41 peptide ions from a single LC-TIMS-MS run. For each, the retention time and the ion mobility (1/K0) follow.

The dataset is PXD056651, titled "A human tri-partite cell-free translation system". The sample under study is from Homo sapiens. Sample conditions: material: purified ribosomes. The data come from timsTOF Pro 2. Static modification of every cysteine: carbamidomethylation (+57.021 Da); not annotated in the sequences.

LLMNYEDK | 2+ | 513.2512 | 41.8 min | 0.854
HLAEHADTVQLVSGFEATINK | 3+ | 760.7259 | 72.7 min | 1.017
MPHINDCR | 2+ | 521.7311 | 18.6 min | 0.846
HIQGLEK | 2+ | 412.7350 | 12.4 min | 0.786
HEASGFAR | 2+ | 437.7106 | 9.5 min | 0.766
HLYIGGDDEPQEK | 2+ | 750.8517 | 31.0 min | 0.985
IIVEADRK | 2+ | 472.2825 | 16.7 min | 0.831
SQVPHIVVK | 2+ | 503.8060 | 32.9 min | 0.839
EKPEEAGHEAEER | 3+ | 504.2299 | 9.0 min | 0.790
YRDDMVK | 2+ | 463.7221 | 12.8 min | 0.829
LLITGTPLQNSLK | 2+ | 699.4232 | 77.6 min | 1.033
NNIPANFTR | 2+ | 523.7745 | 37.7 min | 0.845
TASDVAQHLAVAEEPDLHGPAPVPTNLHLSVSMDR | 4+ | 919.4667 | 83.0 min | 1.022
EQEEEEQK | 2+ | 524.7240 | 5.2 min | 0.835
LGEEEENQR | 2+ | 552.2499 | 11.3 min | 0.864
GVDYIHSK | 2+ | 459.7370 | 17.1 min | 0.810
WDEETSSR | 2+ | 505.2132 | 14.6 min | 0.816
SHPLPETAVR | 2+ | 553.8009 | 21.7 min | 0.871
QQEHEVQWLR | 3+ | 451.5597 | 37.0 min | 0.762
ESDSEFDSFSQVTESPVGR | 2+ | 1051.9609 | 72.7 min | 1.147
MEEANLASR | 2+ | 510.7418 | 22.3 min | 0.838
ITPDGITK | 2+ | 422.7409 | 26.1 min | 0.767
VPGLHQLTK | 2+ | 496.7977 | 30.5 min | 0.821
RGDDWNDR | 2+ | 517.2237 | 10.6 min | 0.821
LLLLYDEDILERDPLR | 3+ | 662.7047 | 100.2 min | 0.884
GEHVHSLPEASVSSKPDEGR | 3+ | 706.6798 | 21.5 min | 0.940
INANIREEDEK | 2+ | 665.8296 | 18.0 min | 0.940
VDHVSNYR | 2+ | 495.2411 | 10.2 min | 0.828
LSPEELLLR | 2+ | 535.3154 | 81.4 min | 0.855
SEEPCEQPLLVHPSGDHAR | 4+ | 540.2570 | 37.7 min | 0.822
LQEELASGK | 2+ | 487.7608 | 21.0 min | 0.827
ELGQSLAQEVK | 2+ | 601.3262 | 46.9 min | 0.920
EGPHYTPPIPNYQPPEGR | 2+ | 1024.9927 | 59.5 min | 1.140
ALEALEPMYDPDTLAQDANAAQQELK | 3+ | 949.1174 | 99.7 min | 1.082
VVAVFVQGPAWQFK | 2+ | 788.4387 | 93.4 min | 1.029
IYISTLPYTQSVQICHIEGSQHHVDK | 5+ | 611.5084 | 68.6 min | 0.876
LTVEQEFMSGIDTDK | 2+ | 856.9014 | 80.3 min | 1.068
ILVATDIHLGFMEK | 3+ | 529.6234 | 85.8 min | 0.822
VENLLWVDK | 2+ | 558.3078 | 69.8 min | 0.855
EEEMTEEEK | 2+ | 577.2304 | 12.3 min | 0.870
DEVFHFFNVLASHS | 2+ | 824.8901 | 101.4 min | 1.048